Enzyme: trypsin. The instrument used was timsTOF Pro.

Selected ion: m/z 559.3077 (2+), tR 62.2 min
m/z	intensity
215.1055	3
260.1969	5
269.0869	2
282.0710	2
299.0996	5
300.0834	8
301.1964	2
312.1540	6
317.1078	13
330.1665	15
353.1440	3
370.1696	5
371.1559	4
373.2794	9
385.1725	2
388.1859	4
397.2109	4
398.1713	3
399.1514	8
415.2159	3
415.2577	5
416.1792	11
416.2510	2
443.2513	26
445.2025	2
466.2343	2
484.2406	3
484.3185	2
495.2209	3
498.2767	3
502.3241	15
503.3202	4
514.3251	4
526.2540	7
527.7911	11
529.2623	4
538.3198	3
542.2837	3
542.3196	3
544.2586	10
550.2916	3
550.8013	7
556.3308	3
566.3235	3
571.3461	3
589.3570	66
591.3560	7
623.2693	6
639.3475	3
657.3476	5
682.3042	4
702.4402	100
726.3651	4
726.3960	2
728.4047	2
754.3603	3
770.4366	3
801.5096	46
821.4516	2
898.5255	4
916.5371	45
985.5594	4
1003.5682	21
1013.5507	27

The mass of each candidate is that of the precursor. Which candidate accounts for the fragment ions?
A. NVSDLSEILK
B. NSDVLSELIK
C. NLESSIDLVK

B fits best. b and y ions matched: 8 for A, 11 for B and 1 for C.

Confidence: very high
Marked peaks: 702.4402 y(6), 589.3570 y(5), 801.5096 y(7), 916.5371 y(8), 443.2513 int. LSEL, 1003.5682 y(9), 330.1665 int. LSE, 502.3241 y(4), 317.1078 b(3), 416.1792 b(4), 373.2794 y(3), 300.0834 b(3)-NH3, 399.1514 b(4)-NH3, 550.8013 prec-NH3++, 312.1540 int. LSE-H2O, 299.0996 b(3)-H2O, 260.1969 y(2), 388.1859 a(4), 898.5255 y(8)-H2O, 985.5594 y(9)-H2O, 529.2623 b(5), 571.3461 y(5)-H2O, 398.1713 b(4)-H2O, 415.2159 int. SDVL, 484.3185 y(4)-H2O